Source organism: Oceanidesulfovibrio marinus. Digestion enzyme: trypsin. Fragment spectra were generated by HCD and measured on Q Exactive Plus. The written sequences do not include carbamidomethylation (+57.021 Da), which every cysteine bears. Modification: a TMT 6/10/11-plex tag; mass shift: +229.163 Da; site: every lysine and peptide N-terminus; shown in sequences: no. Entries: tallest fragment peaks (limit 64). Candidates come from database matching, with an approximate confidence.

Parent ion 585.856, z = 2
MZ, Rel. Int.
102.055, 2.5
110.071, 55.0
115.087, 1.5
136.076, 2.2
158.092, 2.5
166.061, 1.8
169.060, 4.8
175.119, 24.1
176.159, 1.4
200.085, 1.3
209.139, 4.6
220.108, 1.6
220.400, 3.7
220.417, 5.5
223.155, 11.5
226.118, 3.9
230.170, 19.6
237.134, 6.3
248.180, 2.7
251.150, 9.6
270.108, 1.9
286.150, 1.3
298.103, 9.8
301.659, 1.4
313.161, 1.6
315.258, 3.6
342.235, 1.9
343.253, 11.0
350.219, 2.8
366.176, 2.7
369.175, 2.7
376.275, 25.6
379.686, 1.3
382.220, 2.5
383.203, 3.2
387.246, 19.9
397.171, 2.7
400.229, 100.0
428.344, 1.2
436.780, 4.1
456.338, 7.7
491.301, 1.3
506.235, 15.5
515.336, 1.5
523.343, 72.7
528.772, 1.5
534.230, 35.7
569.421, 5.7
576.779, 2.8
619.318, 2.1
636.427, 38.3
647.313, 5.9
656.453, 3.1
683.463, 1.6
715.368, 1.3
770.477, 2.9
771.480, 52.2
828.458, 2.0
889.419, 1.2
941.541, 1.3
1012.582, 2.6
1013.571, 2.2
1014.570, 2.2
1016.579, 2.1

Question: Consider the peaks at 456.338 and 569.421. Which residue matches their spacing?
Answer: Gap: 113.083 | Match: leucine or isoleucine (L/I) | Residue mass: 113.084

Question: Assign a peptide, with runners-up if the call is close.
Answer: LLISDPQR, 99%

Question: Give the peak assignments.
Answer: {"158.092": "y1-NH3", "175.119": "y1", "230.170": "cleaved tag", "286.150": "y2-NH3", "315.258": "a1", "343.253": "b1", "382.220": "y3-H2O", "383.203": "y3-NH3", "400.229": "y3", "428.344": "a2", "456.338": "b2", "569.421": "b3", "656.453": "b4", "715.368": "y6", "771.480": "b5", "828.458": "y7"}

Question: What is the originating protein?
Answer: Sporulation related domain-containing protein (E8L03_08030, A0ABX6NE49), residues 387 to 394; number of other genes with the same peptide: 1.